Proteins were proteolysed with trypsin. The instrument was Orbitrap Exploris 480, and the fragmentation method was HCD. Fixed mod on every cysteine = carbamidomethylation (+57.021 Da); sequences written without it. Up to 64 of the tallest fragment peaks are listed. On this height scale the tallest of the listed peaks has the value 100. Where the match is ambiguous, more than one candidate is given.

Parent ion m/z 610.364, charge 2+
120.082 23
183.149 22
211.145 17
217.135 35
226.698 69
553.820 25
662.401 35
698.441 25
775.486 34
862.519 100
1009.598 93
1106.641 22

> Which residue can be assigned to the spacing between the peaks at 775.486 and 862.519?
They sit 87.033 apart, and that matches serine (S) (residue mass 87.032).

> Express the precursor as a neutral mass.
1218.713 Da [(m/z − 1.00728) × 2].

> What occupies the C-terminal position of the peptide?
Arginine, symbol R.

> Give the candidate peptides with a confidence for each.
* LPFSLQVFLR (0.99)

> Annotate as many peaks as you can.
120.082: Imm-F
183.149: a2
211.145: b2
553.820: y9(2+)
662.401: y5
775.486: y6
862.519: y7
1106.641: y9

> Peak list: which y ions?
y5, y6, y7 and y9.

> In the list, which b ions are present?
b2.

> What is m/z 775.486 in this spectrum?
What appears at m/z 775.486 is y6, namely the last 6 residues (LQVFLR), charge 1+.